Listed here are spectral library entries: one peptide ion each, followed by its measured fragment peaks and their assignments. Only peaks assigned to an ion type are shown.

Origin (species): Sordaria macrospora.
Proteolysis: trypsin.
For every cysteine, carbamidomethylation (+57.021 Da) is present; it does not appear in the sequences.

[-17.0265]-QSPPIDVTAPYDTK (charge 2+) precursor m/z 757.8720
    623.304 (100) = y5
    1009.481 (77) = y9
    423.224 (70) = int(PPID)
    795.389 (62) = y7
    658.841 (53) = y12 2+
    694.343 (42) = y6
    296.124 (32) = b3
    248.161 (30) = y2
    894.458 (29) = y8
    376.149 (23) = b4-NH3
    621.286 (19) = b6
    1219.621 (19) = y11
    506.262 (19) = b5
    478.266 (18) = a5
    136.076 (16) = immonium Y
    393.177 (16) = b4
    129.102 (14) = y1-H2O
    147.113 (14) = y1
    720.355 (12) = b7
    363.186 (12) = y3
    1122.563 (9) = y10
    522.294 (8) = int(PPIDV)
    308.196 (7) = int(PPI)
    130.086 (7) = y1-NH3
How sure: very high, 99%

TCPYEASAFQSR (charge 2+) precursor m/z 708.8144
    1155.542 (100) = y10
    895.426 (39) = y8
    766.384 (30) = y7
    262.086 (22) = b2
    1058.488 (19) = y9
    233.128 (19) = int(PY-CO)
    695.347 (19) = y6
    261.123 (12) = int(PY)
    390.164 (10) = int(PYE)
    234.090 (9) = a2
    578.274 (8) = y10 2+
    608.316 (7) = y5
    537.279 (6) = y4
    136.076 (5) = immonium Y
    461.202 (5) = int(PYEA)
    1138.521 (2) = y10-NH3
    101.070 (2) = immonium Q
    1137.536 (2) = y10-H2O
    262.151 (2) = y2
    175.119 (2) = y1
    293.115 (1) = int(YE)
    421.156 (1) = int(CPY)
How sure: very high, 99%

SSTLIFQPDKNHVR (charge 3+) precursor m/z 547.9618
    865.464 (100) = y7
    1140.595 (37) = y9
    1253.669 (31) = y10
    258.108 (18) = b3-H2O
    1366.762 (18) = y11
    653.384 (14) = y5
    975.513 (14) = y8-H2O
    187.144 (13) = int(TL-CO)
    120.081 (12) = immonium F
    276.136 (11) = int(FQ)
    147.076 (11) = a2
    993.521 (10) = y8
    215.139 (9) = int(TL)
    1467.803 (9) = y12
    175.071 (7) = b2
    488.752 (6) = y8-NH3 2+
    175.119 (5) = y1
    199.180 (5) = int(LI-CO)
    233.164 (5) = int(IF-CO)
    371.192 (5) = b4-H2O
    525.288 (5) = y4
    768.413 (4) = y6
    227.175 (4) = int(LI)
    197.128 (4) = int(TL-H2O)
    261.160 (4) = int(IF)
    328.223 (4) = int(TLI)
    848.437 (3) = y7-NH3
    411.247 (3) = y3
    1449.791 (3) = y12-H2O
    618.829 (2) = y10-NH3 2+
    274.186 (2) = y2
    976.500 (2) = y8-NH3
    310.213 (2) = int(TLI-H2O)
    157.061 (2) = b2-H2O
How sure: very high, 99%

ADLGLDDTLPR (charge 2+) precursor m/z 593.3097
    886.465 (100) = y8
    716.356 (85) = y6
    486.303 (35) = y4
    601.330 (31) = y5
    829.441 (30) = y7
    272.171 (23) = y2
    187.071 (14) = b2
    357.177 (13) = b4
    999.547 (12) = y9
    255.145 (11) = y2-NH3
    171.113 (11) = int(LG)
    286.139 (10) = int(DLG)
    201.123 (10) = int(DL-CO)
    339.164 (7) = b4-H2O
    159.076 (7) = a2
    175.119 (6) = y1
    442.268 (6) = a5
    300.156 (6) = b3
    229.119 (5) = int(DL)
    143.118 (5) = int(LG-CO)
    385.254 (5) = y3
    399.222 (3) = int(DLGL)
    470.260 (3) = b5
    284.197 (3) = int(LGL)
    868.445 (3) = y8-H2O
    329.182 (2) = a4
    698.343 (2) = y6-H2O
How sure: very high, 99%